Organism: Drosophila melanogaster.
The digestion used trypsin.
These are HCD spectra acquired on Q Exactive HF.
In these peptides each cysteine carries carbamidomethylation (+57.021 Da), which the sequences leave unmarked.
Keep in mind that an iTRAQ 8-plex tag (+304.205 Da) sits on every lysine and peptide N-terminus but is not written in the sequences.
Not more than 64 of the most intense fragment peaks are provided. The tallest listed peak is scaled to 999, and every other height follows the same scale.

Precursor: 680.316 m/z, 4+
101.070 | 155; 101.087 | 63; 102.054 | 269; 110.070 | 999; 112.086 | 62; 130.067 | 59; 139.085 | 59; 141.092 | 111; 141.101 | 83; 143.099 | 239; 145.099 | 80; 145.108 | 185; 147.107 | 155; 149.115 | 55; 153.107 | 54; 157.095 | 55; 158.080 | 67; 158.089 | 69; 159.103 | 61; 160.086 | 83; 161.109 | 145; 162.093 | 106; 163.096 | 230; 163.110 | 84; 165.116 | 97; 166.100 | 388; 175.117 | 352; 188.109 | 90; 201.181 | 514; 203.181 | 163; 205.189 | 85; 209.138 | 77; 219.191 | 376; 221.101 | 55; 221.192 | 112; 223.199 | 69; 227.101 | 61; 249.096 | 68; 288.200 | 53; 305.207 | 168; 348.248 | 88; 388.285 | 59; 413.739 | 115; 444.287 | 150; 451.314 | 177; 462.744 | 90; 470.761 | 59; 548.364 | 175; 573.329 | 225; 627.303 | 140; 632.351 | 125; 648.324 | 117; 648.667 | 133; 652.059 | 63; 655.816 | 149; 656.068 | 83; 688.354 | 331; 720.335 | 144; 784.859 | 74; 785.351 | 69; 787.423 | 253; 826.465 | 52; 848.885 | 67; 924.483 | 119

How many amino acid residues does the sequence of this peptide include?
The peptide is 20 residues long.

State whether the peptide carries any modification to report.
Affirmative: phosphorylation on S7.

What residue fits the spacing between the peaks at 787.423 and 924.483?
Gap 137.060: histidine (H), residue mass 137.059.

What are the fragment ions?
101.070 = imm Q; 102.054 = imm E; 110.070 = imm H; 112.086 = imm R-NH3; 158.089 = y1-NH3; 175.117 = y1; 305.207 = cleaved tag; 413.739 = b4++; 444.287 = y4; 462.744 = y8++; 470.761 = b5++; 573.329 = y5; 627.303 = b8-H3PO4++; 655.816 = y11++; 688.354 = y6; 720.335 = b10-H3PO4++; 784.859 = b11-H3PO4++; 787.423 = y7; 826.465 = b4; 848.885 = b12-H3PO4++; 924.483 = y8

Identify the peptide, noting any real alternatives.
RIHDNES[Phospho]DGEEQHVDEGLVR (confidence 99%)

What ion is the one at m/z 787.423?
That peak, m/z 787.423, is y7: the last 7 residues (VDEGLVR), charge 1+.